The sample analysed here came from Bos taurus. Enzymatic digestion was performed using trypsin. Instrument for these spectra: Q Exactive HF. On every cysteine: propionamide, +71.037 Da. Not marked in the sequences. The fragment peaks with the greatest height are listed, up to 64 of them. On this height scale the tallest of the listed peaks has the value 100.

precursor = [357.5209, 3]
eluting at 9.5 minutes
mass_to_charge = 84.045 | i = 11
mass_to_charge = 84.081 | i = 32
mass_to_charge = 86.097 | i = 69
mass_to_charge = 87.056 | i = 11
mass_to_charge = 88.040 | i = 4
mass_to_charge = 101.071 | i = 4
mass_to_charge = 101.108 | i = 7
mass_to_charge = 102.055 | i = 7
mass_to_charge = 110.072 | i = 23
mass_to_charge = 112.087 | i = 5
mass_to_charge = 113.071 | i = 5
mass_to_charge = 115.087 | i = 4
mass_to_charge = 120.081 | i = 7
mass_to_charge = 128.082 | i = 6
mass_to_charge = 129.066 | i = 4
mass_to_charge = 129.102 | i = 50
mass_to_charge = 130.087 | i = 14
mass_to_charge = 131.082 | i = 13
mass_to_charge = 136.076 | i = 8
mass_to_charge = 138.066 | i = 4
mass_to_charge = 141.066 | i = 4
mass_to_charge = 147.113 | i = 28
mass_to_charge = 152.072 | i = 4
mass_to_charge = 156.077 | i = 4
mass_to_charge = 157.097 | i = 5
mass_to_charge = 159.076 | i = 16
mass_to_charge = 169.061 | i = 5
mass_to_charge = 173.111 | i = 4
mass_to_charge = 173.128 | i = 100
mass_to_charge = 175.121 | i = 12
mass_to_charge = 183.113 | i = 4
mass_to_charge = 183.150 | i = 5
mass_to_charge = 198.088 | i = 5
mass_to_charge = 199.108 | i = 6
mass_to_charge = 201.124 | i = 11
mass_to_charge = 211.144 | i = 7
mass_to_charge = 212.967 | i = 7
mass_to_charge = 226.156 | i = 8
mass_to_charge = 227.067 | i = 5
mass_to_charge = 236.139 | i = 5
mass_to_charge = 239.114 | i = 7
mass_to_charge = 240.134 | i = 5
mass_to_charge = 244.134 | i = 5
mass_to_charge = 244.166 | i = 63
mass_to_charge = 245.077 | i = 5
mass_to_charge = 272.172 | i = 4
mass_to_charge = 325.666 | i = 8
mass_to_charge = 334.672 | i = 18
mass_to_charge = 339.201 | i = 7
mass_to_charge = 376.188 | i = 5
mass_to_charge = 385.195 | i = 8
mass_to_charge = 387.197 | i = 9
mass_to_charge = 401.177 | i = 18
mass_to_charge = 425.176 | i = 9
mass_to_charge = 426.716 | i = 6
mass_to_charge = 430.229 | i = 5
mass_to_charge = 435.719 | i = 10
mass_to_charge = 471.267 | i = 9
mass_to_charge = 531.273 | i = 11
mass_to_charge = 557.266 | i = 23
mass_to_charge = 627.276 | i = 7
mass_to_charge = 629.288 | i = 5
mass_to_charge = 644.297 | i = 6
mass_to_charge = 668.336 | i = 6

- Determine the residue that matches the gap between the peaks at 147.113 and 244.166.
  The gap is 97.053, which matches proline (P), residue mass 97.053.

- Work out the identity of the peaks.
  173.128	a2
86.097	imm(L/I)
244.166	y2
129.102	y1-H2O
84.081	imm(K-NH3)
147.113	y1
110.072	imm(H)
334.672	y6^2+
159.076	int(TG)
130.087	y1-NH3
131.082	int(TG-CO)
84.045	imm(E-H2O)
201.124	b2
531.273	y5
435.719	y8^2+
425.176	int(HTGE)
385.195	y7^2+
226.156	y2-H2O
325.666	y6-H2O^2+
102.055	imm(E)
239.114	int(TH)
101.108	imm(K)
668.336	y6
426.716	y8-H2O^2+
430.229	y4
376.188	y7-H2O^2+
183.113	b2-H2O
141.066	int(TG-H2O)

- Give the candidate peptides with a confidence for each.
  SLTTHTGEPK
Estimated probability: 0.99

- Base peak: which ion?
  Peak at m/z 173.128, assigned a2: the first 2 residues (SL), charge 1+, minus CO.